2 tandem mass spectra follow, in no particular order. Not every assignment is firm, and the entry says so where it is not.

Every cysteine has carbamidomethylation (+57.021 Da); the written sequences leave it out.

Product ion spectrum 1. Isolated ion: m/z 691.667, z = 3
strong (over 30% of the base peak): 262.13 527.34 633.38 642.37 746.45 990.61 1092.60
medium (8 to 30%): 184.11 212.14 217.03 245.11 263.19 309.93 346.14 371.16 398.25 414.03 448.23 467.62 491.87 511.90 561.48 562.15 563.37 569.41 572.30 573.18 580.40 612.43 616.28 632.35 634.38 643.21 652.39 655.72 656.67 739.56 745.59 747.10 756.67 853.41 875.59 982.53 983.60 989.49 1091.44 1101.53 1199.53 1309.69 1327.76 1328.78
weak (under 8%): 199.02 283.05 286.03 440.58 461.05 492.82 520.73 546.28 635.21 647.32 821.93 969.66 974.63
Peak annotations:
  262.13 y2 +SR
  448.23 y4 +AN[Deamidated]
  562.15 y5 +N
  633.38 y6 +A
  746.45 y7 +I
  875.59 y8 +E
  990.61 y9 +N[Deamidated]
  1091.44 y10 +T
  546.28 y10^2+
  527.34 b4
  642.37 b5 +D
  739.56 b6 +P
  853.41 b7 +N
  982.53 b8 +E
  491.87 b8^2+
  1327.76 b11 +TN[Deamidated]E
  756.67 b13^2+ +IA
  245.11 y2-17
  616.28 y6-17
  1309.69 b11-18
  634.38 y6 13C
  643.21 b5 13C
Leading candidate: KVWLDPNETN[Deamidated]EIANAN[Deamidated]SR
Assignment confidence: 95%
Calculated monoisotopic mass: 2071.9811 Da; Observed mass: 2071.979 Da

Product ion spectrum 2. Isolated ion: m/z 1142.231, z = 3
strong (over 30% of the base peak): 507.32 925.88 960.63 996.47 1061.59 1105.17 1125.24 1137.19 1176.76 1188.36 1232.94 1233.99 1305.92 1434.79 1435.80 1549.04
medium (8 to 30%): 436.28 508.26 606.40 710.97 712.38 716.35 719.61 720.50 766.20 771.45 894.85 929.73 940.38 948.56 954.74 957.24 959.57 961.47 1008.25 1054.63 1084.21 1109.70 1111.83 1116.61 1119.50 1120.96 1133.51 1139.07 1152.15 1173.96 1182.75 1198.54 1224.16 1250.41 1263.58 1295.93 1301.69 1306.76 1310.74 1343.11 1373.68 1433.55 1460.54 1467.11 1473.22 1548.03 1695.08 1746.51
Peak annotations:
  436.28 y4
  507.32 y5 +A
  606.40 y6 +V
  719.61 y7 +L
  1176.76 y11
  1434.79 y13 +EE
  1232.94 y22^2+
  960.63 b9
  996.47 b18^2+
  1125.24 b20^2+ +EE
  1224.16 y22-18^2+
  508.26 y5 13C
  1435.80 y13 13C
Leading candidate: N[Deamidated]GKKITAFVPNDGCLNFIEENDEVLVAGFGR
Assignment confidence: 55%
Observed mass: 3423.671 Da

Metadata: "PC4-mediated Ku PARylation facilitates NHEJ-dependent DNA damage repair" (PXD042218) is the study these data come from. The biological source of the sample is Homo sapiens. Sample details: strain: Huh7; material: cell lysate; treatment: immunoprecipitation with anti-PC4 antibody; extract: anti-PC4 immunoprecipitate. Enzyme used for proteolysis: trypsin. Fragmentation by HCD; spectra measured on Orbitrap Fusion. The fragment scans are low resolution (about ±0.5 m/z).